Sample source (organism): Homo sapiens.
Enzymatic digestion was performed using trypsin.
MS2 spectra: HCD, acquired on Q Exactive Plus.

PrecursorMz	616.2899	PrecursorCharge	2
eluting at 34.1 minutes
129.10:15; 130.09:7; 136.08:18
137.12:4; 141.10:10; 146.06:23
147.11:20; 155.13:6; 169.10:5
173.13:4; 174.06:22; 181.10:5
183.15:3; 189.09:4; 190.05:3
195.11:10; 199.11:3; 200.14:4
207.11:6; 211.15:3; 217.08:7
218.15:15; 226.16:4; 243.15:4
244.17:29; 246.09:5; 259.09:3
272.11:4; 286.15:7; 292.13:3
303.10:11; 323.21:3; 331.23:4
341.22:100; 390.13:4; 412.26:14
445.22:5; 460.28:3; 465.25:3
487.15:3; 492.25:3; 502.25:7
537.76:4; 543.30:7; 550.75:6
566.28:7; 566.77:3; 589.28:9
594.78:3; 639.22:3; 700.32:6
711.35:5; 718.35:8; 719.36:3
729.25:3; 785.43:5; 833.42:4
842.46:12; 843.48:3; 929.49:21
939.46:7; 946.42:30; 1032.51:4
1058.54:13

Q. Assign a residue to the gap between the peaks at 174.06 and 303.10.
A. Gap: 129.04 | Match: glutamate (E) | Residue mass: 129.04

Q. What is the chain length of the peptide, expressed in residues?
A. It has 10 residues.

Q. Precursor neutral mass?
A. With 1.00728 as the proton mass, (m/z − 1.00728) × 2 = 1230.565 Da.

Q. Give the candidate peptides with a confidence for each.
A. [Acetyl]-MESGK[GG]MAPPK
P(correct): 0.90

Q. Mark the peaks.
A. y3 (341.22) | y2 (244.17) | a1 (146.06) | b1 (174.06) | y8 (929.49) | y1 (147.11) | y1-18 (129.10) | y4 (412.26) | y9 (1058.54) | y7 (842.46) | b2 (303.10) | int(PP) (195.11) | int(AP-28) (141.10) | int(GK[GG]MA) (502.25) | y1-17 (130.09) | int(ES) (217.08) | y5 (543.30) | int(K[GG]MA) (445.22) | y6 (785.43) | int(AP) (169.10) | int(ES-28) (189.09) | y2-18 (226.16) | b3 (390.13) | y8^2+ (465.25) | y3-18 (323.21)

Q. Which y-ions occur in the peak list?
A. y1, y2, y3, y4, y5, y6, y7, y8 and y9.

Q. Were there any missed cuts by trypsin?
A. No, none.

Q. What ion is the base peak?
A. Identity of m/z 341.22: y3 - the last 3 residues (PPK), charge 1+.